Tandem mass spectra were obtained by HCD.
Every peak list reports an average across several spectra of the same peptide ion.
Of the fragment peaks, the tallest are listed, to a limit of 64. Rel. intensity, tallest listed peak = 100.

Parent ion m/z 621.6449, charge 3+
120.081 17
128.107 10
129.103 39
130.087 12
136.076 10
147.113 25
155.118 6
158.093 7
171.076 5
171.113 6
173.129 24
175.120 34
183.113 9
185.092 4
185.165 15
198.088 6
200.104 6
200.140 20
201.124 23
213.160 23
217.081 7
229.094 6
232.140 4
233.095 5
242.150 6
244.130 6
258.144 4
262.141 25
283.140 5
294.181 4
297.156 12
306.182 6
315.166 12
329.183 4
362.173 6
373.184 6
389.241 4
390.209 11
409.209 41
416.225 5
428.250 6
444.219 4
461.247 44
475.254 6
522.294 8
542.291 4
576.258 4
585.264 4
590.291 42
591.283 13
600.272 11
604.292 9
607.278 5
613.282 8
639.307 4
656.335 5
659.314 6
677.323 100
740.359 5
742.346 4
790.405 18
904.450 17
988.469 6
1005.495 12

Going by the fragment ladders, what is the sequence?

From precursor m/z 621.6449 and charge 3+, the neutral mass comes to 1861.913 Da.

y ladder, starting at 19.018 for water plus a proton, read from the C-terminus:
y1 175.120: +156.102 = R
y3 390.209: +215.089 = possibly N + T, or Q + S
y4 461.247: +71.038 = A
y5 590.291: +129.044 = E
y6 677.323: +87.032 = S
y7 790.405: +113.082 = L/I
y8 904.450: +114.045 = N
y9 1005.495: +101.045 = T
From the final y ion to the whole peptide (MH+): 857.43 = residues left unassigned

Reading from the N-terminal end, the b series starts at a proton (1.007):
b2 201.124: +200.117 = possibly L/I + S, or T + V
b3 315.166: +114.042 = N
b4 428.250: +113.084 = L/I
b5 542.291: +114.041 = N
b6 656.335: +114.044 = N

The complement of y 1005.495 lies 202.10 from b 656.335: possibly A + M, or C + V, or T + T

What the steps support is <200.117>NLNN<202.10>TNLSEA<215.089>R; they leave the rest open. L is written for L/I.

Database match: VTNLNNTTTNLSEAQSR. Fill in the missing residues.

VT accounts for the 200.117 gap (calc. 200.116).
TT accounts for the 202.10 gap (calc. 202.095).
QS accounts for the 215.089 gap (calc. 215.091).
The whole peptide comes to 1861.913 Da, against 1861.913 measured.

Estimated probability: 99%
Peak assignments: 158.09 -> y1-NH3, 173.13 -> a2, 175.12 -> y1, 183.11 -> b2-H2O, 200.10 -> internal-AQ, 201.12 -> b2, 217.08 -> internal-SE, 229.09 -> internal-NN, 297.16 -> b3-H2O, 315.17 -> b3, 329.18 -> internal-TNL, 373.18 -> y3-NH3, 390.21 -> y3, 428.25 -> b4, 444.22 -> y4-NH3, 461.25 -> y4, 542.29 -> b5, 590.29 -> y5, 604.29 -> y11++, 639.31 -> b6-NH3, 656.34 -> b6, 659.31 -> y6-H2O, 677.32 -> y6, 740.36 -> b7-NH3, 790.41 -> y7, 904.45 -> y8, 988.47 -> y9-NH3, 1005.50 -> y9